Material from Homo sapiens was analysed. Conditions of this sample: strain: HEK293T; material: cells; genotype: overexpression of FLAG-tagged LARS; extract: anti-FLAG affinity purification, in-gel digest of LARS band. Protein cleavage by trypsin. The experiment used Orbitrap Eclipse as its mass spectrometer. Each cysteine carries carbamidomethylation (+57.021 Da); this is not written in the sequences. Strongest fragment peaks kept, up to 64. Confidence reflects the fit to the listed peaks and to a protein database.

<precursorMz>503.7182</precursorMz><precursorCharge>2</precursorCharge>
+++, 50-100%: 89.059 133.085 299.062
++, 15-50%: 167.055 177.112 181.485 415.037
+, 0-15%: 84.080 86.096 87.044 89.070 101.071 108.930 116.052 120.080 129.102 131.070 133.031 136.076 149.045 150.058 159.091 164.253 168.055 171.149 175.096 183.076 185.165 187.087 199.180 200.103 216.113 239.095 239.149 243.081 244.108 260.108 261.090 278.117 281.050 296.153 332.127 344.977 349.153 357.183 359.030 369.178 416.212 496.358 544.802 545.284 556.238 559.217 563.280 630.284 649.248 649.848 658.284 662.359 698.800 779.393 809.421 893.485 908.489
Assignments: 150.058 -> y1 +M | 278.117 -> y2 +Q | 349.153 -> y3 +A | 244.108 -> b2 +GW | 559.217 -> b5 +EEG | 658.284 -> b6 +V | 260.108 -> y2-18 | 261.090 -> y2-17 | 332.127 -> y3-17 | 216.113 -> a2 | 630.284 -> a6 | 101.071 -> imm(Q) | 159.091 -> imm(W)
Likeliest peptide: GWEEGVAQM (85%)
Modified residues: none
Chemical formula: C43H63N11O15S
Calculated mass: 1005.4226 Da
Precursor error: -0.7 ppm
Bond coverage: 5 of 8
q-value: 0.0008